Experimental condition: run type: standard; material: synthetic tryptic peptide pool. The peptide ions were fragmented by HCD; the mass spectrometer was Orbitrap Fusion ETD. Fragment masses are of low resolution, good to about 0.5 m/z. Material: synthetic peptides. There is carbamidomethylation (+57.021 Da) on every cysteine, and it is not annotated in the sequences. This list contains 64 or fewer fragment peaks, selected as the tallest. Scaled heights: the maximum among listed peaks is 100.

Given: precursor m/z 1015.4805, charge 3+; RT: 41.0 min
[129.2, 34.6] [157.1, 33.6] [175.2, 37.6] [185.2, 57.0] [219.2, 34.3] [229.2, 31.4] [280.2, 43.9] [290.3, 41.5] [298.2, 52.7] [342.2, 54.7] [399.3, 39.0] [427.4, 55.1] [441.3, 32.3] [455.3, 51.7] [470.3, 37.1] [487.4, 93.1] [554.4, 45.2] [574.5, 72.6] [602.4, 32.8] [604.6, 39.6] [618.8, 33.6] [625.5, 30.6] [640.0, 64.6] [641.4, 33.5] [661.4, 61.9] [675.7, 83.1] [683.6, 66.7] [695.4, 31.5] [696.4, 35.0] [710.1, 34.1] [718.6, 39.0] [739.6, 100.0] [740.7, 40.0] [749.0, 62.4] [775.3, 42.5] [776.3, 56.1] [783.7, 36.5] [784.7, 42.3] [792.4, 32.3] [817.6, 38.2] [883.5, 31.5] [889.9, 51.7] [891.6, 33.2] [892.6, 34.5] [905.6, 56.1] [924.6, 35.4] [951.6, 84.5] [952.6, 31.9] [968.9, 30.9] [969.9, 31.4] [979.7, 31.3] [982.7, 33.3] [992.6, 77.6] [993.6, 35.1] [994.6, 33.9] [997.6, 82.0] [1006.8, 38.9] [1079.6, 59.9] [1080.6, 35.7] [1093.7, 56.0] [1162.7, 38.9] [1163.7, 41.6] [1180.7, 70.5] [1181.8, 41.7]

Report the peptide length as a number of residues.
The peptide is 29 residues long.

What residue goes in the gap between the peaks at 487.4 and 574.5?
For a gap of 87.1, the match is serine (S), with residue mass 87.0.

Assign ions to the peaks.
175.2 → y1
487.4 → y4
574.5 → y5
661.4 → y6
905.6 → y8
992.6 → y9
1079.6 → y10
1180.7 → y11
739.6 → y14^2+
775.3 → y15^2+
427.4 → b4
604.6 → b11^2+
640.0 → b12^2+
675.7 → b13^2+
749.0 → b14^2+
784.7 → b15^2+
993.6 → y9 13C
1080.6 → y10 13C
1181.8 → y11 13C

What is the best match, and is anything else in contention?
PLESLSLHGCLAAM(ox)APSITSSEDSSPSQR, probability 98%

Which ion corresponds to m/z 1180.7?
The peak at m/z 1180.7 is the ion y11, which here means the last 11 residues (TSSEDSSPSQR), charge 1+.

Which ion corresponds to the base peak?
Assignment for m/z 739.6: y14^2+, i.e. the last 14 residues (PSITSSEDSSPSQR), charge 2+.

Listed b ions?
b4, b11, b12, b13, b14 and b15.

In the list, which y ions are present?
y1, y4, y5, y6, y8, y9, y10, y11, y14 and y15.